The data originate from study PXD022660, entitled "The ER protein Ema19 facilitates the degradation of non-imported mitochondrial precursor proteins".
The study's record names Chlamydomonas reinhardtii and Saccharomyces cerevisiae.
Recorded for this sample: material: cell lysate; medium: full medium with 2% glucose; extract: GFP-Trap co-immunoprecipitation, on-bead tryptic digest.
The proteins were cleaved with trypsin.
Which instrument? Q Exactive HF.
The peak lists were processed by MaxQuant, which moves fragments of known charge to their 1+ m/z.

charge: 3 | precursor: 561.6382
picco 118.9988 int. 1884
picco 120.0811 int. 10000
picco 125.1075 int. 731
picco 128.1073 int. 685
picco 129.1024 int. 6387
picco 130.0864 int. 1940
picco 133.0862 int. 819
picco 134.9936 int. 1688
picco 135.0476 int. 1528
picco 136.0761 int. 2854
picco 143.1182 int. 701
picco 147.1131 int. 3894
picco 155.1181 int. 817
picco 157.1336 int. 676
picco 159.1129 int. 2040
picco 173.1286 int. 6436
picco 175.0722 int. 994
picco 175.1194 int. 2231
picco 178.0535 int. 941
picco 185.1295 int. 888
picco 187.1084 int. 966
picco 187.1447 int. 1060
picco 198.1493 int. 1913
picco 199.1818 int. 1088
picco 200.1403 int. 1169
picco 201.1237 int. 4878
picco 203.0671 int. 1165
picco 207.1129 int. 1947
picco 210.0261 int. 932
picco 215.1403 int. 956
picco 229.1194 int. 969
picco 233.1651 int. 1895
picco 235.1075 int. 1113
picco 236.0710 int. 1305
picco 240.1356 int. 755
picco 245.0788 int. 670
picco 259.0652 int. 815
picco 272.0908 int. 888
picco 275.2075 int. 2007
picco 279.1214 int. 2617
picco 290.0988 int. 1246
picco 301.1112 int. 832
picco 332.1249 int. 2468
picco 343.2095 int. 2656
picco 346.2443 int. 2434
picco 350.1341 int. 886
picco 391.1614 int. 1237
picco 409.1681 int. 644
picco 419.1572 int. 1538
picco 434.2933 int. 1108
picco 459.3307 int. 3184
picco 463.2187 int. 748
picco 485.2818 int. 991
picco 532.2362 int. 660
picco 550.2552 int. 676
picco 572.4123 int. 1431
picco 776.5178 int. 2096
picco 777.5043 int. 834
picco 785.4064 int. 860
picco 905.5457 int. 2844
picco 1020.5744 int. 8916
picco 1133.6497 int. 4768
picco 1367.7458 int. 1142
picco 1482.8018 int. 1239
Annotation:
imm. F	120.0811
y1-H2O	129.1024
y1-NH3	130.0864
y1	147.1131
internal LA-CO	157.1336
a2	173.1286
internal SD-CO	175.0722
internal LA	185.1295
internal AK	200.1403
b2	201.1237
internal SD	203.0671
internal SF-CO	207.1129
internal LD	229.1194
internal SF	235.1075
internal DE	245.0788
y2	275.2075
internal SDS	290.0988
internal DSF-H2O	332.1249
y3	346.2443
internal DSF	350.1341
y4	459.3307
internal DSFL	463.2187
b5-H2O	532.2362
b5	550.2552
y5	572.4123
y7	776.5178
y14(2+)	785.4064
y8	905.5457
y9	1020.5744
y10	1133.6497
y12	1367.7458
y13	1482.8018
Ranked matches:
* LSDSFLDEGFILAKK 99%
PTMs: none
Chemical formula: C78H123N17O24
Precursor error: +0.0 ppm
Bonds covered: 12 of 14
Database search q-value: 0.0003
Source protein: T-complex protein 1 subunit beta (CCT2, P39076)
Residues: 203-217
Species: Saccharomyces cerevisiae
Neutral mass: 1681.893 Da
Order not fixed by the main ion series: S4-F5, G9-F10